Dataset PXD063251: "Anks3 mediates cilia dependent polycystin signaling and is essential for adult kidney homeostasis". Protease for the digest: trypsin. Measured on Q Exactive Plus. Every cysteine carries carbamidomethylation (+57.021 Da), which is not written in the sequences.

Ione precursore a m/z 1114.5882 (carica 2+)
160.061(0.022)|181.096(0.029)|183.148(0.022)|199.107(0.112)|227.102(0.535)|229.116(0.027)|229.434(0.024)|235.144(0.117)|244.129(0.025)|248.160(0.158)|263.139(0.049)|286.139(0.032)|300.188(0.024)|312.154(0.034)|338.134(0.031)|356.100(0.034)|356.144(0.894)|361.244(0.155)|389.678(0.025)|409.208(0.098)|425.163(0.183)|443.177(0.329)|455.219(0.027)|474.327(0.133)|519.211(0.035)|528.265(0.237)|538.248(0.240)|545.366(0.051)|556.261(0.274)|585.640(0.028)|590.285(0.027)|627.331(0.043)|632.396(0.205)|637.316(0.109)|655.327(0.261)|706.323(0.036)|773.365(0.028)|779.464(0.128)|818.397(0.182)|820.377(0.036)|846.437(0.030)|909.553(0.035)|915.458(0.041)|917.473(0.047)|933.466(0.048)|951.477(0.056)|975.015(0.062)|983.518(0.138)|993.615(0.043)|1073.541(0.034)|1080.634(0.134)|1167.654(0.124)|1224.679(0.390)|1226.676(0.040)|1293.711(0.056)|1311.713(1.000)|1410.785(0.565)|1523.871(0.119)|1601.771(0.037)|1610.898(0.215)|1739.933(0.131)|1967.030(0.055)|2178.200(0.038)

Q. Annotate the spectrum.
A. 1311.71 -> y13+ | 356.14 -> int PEE | 1410.79 -> y14+ | 227.10 -> int PE | 1224.68 -> y12+ | 443.18 -> int PEES | 556.26 -> int PEESL | 655.33 -> int PEESLV | 1610.90 -> y16+ | 632.40 -> y6+ | 818.40 -> b7+ | 248.16 -> y2+ | 361.24 -> y3+ | 983.52 -> y19++ | 1080.63 -> y10+ | 474.33 -> y4+ | 1739.93 -> y17+ | 779.46 -> y7+ | 1167.65 -> y11+ | 1523.87 -> y15+ | 235.14 -> a2+ | 199.11 -> int PE-CO | 975.02 -> y19-NH3++ | 1293.71 -> y13-H2O+ | 545.37 -> y5+ | 263.14 -> b2+ | 917.47 -> b8+ | 519.21 -> int YPEE | 338.13 -> int PEE-H2O | 244.13 -> int VSG

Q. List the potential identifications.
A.
1) VYPEESLVSGSSTLFSALLTK [99%]

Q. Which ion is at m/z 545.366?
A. The peak at m/z 545.366 comes from y5+, that is, the last 5 residues (ALLTK), charge 1+.

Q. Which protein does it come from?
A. X-ray repair cross-complementing protein 6 (Xrcc6, P23475), residues 366 to 386.

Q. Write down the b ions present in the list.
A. b2, b7 and b8.